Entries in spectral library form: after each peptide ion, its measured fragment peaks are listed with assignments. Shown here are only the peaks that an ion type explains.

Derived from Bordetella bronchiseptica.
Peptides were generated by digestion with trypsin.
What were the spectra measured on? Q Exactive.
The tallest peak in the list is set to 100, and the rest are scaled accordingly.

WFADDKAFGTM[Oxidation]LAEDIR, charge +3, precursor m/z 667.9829
120.081 35 immonium F
158.093 4 y1-NH3
159.077 4 int. GT
159.091 82 immonium W
175.119 22 y1
191.118 6 int. FA-CO
219.113 6 int. FA
271.176 4 y2-NH3
288.203 100 y2
306.160 34 a2
315.168 4 int. DKA
334.155 8 b2
403.232 7 y3
430.192 7 int. ADDK
532.274 7 y4
603.309 21 y5
716.393 17 y6
817.352 5 b7-NH3
863.425 4 y7
957.499 17 y9-CH4SO
1021.491 9 y9
1104.571 14 y10-CH4SO
1168.565 9 y10
1175.608 12 y11-CH4SO
1239.599 6 y11
Match probability: 0.99

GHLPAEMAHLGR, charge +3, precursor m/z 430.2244
102.055 15 immonium E
104.053 9 immonium M
110.072 41 immonium H
112.087 8 immonium R-NH3
158.092 13 y1-NH3
167.093 25 a2
175.119 62 y1
195.088 100 b2
232.140 17 y2
298.140 15 int. PAE
308.172 19 b3
345.224 19 y3
482.282 18 y4
553.322 18 y5
684.360 10 y6
813.406 17 y7
884.442 20 y8
Match probability: 0.99

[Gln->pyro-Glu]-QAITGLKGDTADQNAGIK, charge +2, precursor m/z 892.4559
101.071 9 immonium Q
129.102 100 y1-H2O
130.086 26 y1-NH3
147.113 39 y1
186.124 7 int. KG
215.138 7 int. IT
260.197 10 y2
268.165 8 a3
296.160 6 b3
299.207 7 y3-H2O
317.217 18 y3
379.196 20 b4-H2O
388.255 6 y4
397.207 20 b4
426.230 8 a5
436.219 52 b5-H2O
454.230 32 b5
567.311 11 b6
609.311 7 y12++
613.329 8 y6-NH3
630.357 10 y6
745.372 8 y7
917.467 16 y9
1032.484 7 y10
1089.512 45 y11
1154.561 14 b12
1217.601 19 y12
1387.730 7 y14
Match probability: 0.90

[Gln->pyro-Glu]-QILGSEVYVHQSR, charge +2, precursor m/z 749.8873
101.072 15 immonium Q
102.055 24 immonium E
110.072 55 immonium H
136.076 38 immonium Y
143.118 16 int. LG-CO
145.061 17 int. GS
158.093 11 y1-NH3
171.113 17 int. LG
175.119 49 y1
197.129 23 a2
199.071 15 int. SE-H2O
216.098 19 int. QS
217.082 15 int. SE
262.151 25 y2
266.124 15 int. HQ
338.208 56 b3
390.208 33 y3
395.230 42 b4
464.250 25 b5-H2O
482.267 21 b5
510.243 13 y4-NH3
527.270 97 y4
593.295 33 b6-H2O
611.305 16 b6
626.336 50 y5
710.373 12 b7
789.401 100 y6
855.426 16 b8-H2O
888.467 49 y7
1017.512 28 y8
1104.535 22 y9
1161.560 37 y10
Match probability: 0.99